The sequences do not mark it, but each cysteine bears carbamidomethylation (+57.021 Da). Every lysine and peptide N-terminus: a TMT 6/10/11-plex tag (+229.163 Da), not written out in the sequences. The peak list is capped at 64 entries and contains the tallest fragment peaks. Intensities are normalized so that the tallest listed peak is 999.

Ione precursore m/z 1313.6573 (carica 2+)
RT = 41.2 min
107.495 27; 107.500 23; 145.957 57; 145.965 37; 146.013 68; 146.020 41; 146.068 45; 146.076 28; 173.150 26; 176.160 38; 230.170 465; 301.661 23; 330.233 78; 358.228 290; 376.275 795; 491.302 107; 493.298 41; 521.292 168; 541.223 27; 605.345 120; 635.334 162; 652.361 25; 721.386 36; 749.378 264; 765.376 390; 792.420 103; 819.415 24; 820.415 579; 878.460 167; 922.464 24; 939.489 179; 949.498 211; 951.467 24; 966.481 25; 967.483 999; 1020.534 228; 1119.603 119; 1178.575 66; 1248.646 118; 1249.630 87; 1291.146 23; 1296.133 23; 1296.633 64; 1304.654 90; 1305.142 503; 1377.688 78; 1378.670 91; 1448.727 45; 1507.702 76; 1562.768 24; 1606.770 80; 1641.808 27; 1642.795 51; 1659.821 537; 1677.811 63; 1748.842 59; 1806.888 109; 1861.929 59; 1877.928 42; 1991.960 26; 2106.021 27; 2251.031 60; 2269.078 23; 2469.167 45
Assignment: QYNNAFPNAEEVAAICNDK
Probability: 99%
Chemical formula: C108[13C]8H178N28[15N]2O37S
Mass error: +3.9 ppm
Bond coverage: 18 of 18
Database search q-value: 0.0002
Organism: Oceanidesulfovibrio marinus
Residues the ladder does not order: none
Ion assignments:
230.17 → intact tag
330.23 → a1
358.23 → b1
376.28 → y1
491.30 → y2
493.30 → a2
521.29 → b2
541.22 → int PNAEE
605.35 → y3
635.33 → b3
721.39 → a4
749.38 → b4
765.38 → y4
792.42 → a5
820.42 → b5
878.46 → y5
939.49 → a6
949.50 → y6
967.48 → b6
1020.53 → y7
1119.60 → y8
1178.58 → b8
1248.65 → y9
1304.65 → p-H2O 2+
1305.14 → p-NH3 2+
1377.69 → y10
1378.67 → b10
1448.73 → y11
1507.70 → b11
1562.77 → y12
1606.77 → b12
1641.81 → y13-H2O
1642.80 → y13-NH3
1659.82 → y13
1677.81 → b13
1748.84 → b14
1806.89 → y14
1861.93 → b15
1877.93 → y15
1991.96 → y16
2106.02 → y17
2251.03 → b18
2269.08 → y18

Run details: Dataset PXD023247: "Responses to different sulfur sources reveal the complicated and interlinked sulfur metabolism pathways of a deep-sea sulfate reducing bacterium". The biological source of the sample is Oceanidesulfovibrio marinus. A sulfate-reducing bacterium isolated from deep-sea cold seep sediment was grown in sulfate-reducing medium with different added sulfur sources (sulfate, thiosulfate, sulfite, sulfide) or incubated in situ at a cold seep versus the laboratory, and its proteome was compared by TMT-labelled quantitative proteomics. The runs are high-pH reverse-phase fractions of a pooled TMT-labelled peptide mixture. Sample details: run type: fraction series; strain: CS1; material: cells. The proteins were cleaved with trypsin. The measurements used Q Exactive Plus as the mass spectrometer and HCD for fragmentation.